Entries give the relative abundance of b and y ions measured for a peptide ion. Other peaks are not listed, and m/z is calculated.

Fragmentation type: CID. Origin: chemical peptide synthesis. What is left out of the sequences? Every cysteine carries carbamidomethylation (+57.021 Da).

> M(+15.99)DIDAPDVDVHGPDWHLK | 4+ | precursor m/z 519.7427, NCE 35
852.436, 1% (y7) / 840.354, 1% (b15(2+)) / 774.297, 11% (b7) / 757.873, 15% (y13(2+)) / 747.314, 3% (b14(2+))
709.347, 37% (y12(2+)) / 659.271, 1% (b6) / 651.833, 27% (y11(2+)) / 643.643, 2% (y17(3+)) / 606.258, 2% (b16(3+))
605.300, 5% (y16(3+)) / 602.299, 24% (y10(2+)) / 583.335, 2% (y4) / 567.606, 3% (y15(3+)) / 562.218, 27% (b5)
544.785, 15% (y9(2+)) / 529.263, 3% (y14(3+)) / 505.584, 100% (y13(3+)) / 491.181, 9% (b4) / 473.233, 1% (y12(3+))
434.891, 19% (y11(3+)) / 426.722, 5% (y7(2+)) / 401.868, 2% (y10(3+)) / 397.256, 1% (y3) / 376.154, 5% (b3)
363.526, 3% (y9(3+)) / 292.171, 5% (y4(2+)) / 263.070, 2% (b2) / 199.132, 1% (y3(2+))

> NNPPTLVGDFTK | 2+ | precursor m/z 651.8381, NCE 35
1074.583, 28% (y10) / 977.530, 6% (y9) / 779.430, 1% (y7) / 736.399, 2% (b7) / 666.346, 5% (y6)
594.817, 3% (y11(2+)) / 567.277, 10% (y5) / 537.795, 100% (y10(2+)) / 395.229, 1% (y3) / 326.146, 2% (b3)
229.093, 5% (b2)

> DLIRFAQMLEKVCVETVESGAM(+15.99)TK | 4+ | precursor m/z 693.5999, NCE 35
1217.635, 3% (b10) / 1088.592, 2% (b9) / 1081.553, 7% (b18(2+)) / 1017.032, 20% (b17(2+)) / 975.508, 4% (b8)
967.497, 35% (b16(2+)) / 939.445, 5% (y9) / 916.974, 30% (b15(2+)) / 875.762, 4% (b23(3+)) / 852.452, 21% (b14(2+))
848.427, 4% (y22(3+)) / 844.468, 5% (b7) / 842.400, 9% (y15(2+)) / 838.398, 5% (y8) / 802.918, 6% (b13(2+))
793.068, 4% (b21(3+)) / 769.389, 3% (b20(3+)) / 758.699, 1% (y20(3+)) / 739.329, 43% (y7) / 722.903, 11% (b12(2+))
721.371, 28% (b18(3+)) / 716.409, 8% (b6) / 713.831, 1% (y13(2+)) / 678.357, 5% (b17(3+)) / 673.368, 100% (b11(2+))
664.297, 11% (y12(2+)) / 645.372, 19% (b5) / 611.651, 14% (b15(3+)) / 610.286, 32% (y6) / 609.321, 2% (b10(2+))
568.637, 2% (b14(3+)) / 544.800, 4% (b9(2+)) / 535.614, 2% (b13(3+)) / 523.254, 26% (y5) / 488.258, 4% (b8(2+))
470.226, 3% (y9(2+)) / 466.233, 7% (y4) / 422.737, 1% (b7(2+)) / 419.702, 2% (y8(2+)) / 395.196, 3% (y3)
370.168, 2% (y7(2+)) / 305.647, 1% (y6(2+)) / 248.160, 1% (y2) / 229.118, 2% (b2)

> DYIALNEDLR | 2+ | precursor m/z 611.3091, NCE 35
1047.499, 5% (b9) / 943.521, 25% (y8) / 934.415, 11% (b8) / 830.437, 100% (y7) / 819.388, 3% (b7)
759.400, 58% (y6) / 690.346, 4% (b6) / 646.315, 66% (y5) / 576.303, 34% (b5) / 553.796, 4% (y9(2+))
532.273, 18% (y4) / 472.264, 19% (y8(2+)) / 463.219, 26% (b4) / 403.230, 9% (y3) / 392.182, 20% (b3)
288.203, 14% (y2) / 279.098, 21% (b2) / 175.119, 2% (y1)

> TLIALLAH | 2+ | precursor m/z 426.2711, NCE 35
637.403, 100% (y6) / 625.428, 3% (b6) / 524.319, 36% (y5) / 512.344, 5% (b5) / 453.282, 11% (y4)
399.260, 7% (b4) / 375.747, 3% (y7(2+)) / 340.198, 9% (y3) / 328.223, 20% (b3) / 319.205, 8% (y6(2+))
227.114, 4% (y2) / 215.139, 53% (b2)